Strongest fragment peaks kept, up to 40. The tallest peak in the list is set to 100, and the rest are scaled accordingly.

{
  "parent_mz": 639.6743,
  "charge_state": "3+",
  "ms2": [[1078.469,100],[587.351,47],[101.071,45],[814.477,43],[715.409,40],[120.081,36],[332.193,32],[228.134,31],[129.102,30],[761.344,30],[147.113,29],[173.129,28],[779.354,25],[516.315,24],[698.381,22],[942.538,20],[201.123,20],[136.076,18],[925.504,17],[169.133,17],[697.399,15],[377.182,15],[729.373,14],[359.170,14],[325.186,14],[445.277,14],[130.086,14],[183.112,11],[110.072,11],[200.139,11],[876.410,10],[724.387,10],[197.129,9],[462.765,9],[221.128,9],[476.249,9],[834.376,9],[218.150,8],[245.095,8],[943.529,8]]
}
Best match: FTQVTDSPVQVQAAINAK
Posterior probability: 0.99
Formula: C84H137N23O28
Mass error: +0.4 ppm
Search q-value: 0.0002
From protein: Nebulin isoform X1 (neb, A0AC58GGB3)
Stretches of unproven order: F1-Q3, T5-S7
Peaks accounted for: imm(Q) (101.071), imm(F) (120.081), y1-H2O (129.102), y1-NH3 (130.086), y1 (147.113), int. PV-CO (169.133), int. PV (197.129), y2-H2O (200.139), y2-NH3 (201.123), y2 (218.150), a2 (221.128), int. QV (228.134), int. PVQ (325.186), y3 (332.193), b3-H2O (359.170), b3 (377.182), y4 (445.277), b4 (476.249), y5 (516.315), y6 (587.351), y7-NH3 (698.381), y7 (715.409), b7-H2O (761.344), b7 (779.354), y8 (814.477), b8 (876.410), y9-NH3 (925.504), y9 (942.538)

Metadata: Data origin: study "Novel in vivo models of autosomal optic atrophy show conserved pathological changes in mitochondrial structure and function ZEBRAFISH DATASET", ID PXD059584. The sample analysed here came from Danio rerio. The protein sample was treated with trypsin for digestion. Acquisition instrument: Q Exactive. Charge deconvolution was applied to those fragments whose charge was readable.